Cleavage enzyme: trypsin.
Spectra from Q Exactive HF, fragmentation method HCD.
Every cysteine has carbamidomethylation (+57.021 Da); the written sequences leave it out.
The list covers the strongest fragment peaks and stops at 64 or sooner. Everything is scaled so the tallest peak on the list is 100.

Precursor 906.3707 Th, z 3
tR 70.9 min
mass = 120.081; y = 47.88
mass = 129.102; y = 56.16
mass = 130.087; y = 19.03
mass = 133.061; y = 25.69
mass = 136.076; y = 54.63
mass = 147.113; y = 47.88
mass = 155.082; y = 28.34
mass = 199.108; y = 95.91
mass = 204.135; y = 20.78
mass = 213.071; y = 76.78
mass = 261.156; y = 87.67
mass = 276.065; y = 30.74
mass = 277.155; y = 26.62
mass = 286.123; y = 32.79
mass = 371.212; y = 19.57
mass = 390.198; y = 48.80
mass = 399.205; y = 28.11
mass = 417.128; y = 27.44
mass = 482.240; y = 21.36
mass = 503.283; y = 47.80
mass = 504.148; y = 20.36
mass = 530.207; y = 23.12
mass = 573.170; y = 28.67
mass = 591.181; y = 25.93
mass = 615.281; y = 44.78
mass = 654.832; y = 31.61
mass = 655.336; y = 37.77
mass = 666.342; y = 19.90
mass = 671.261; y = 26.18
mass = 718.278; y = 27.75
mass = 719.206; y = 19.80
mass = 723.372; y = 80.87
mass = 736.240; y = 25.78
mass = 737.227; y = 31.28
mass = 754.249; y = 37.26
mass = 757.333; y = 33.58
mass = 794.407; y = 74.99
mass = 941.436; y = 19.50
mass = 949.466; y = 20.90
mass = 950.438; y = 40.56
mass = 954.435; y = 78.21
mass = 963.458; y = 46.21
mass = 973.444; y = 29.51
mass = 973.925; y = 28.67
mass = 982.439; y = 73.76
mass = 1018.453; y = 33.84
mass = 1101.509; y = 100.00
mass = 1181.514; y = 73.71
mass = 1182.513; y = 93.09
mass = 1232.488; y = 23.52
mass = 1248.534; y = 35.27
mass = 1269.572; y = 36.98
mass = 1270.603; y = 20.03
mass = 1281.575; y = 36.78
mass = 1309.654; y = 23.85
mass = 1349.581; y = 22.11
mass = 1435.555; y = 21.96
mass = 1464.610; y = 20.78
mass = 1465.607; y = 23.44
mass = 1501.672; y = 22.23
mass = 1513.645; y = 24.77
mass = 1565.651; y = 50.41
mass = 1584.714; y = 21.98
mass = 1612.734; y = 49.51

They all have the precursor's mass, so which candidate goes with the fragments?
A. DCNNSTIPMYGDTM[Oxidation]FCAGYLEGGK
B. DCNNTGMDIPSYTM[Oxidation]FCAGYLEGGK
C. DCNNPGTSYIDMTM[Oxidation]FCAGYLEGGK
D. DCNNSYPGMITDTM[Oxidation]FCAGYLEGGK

DCNNSYPGMITDTM[Oxidation]FCAGYLEGGK, labeled D. b and y ions matched in the spectrum: 16 for A, 14 for B, 14 for C and 19 for D.

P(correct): 99%
Peak annotations: Imm-F at 120.081; y1-H2O at 129.102; y1-NH3 at 130.087; Imm-Y at 136.076; y1 at 147.113; internal-PG at 155.082; y2 at 204.135; y3 at 261.156; b2 at 276.065; internal-YL at 277.155; internal-PGM at 286.123; y4 at 390.198; internal-PGMI at 399.205; y5 at 503.283; b4 at 504.148; b5-H2O at 573.170; b5 at 591.181; internal-PGMITD at 615.281; y6 at 666.342; y7 at 723.372; b6-H2O at 736.240; b6-NH3 at 737.227; b6 at 754.249; y8 at 794.407; y18-CH4SO^2+ at 950.438; y9 at 954.435; y18-H2O^2+ at 973.444; y18-NH3^2+ at 973.925; y18^2+ at 982.439; y10 at 1101.509; y11 at 1248.534; y12 at 1349.581; y13 at 1464.610; y13 isotope at 1465.607; y14-CH4SO at 1501.672; y14 at 1565.651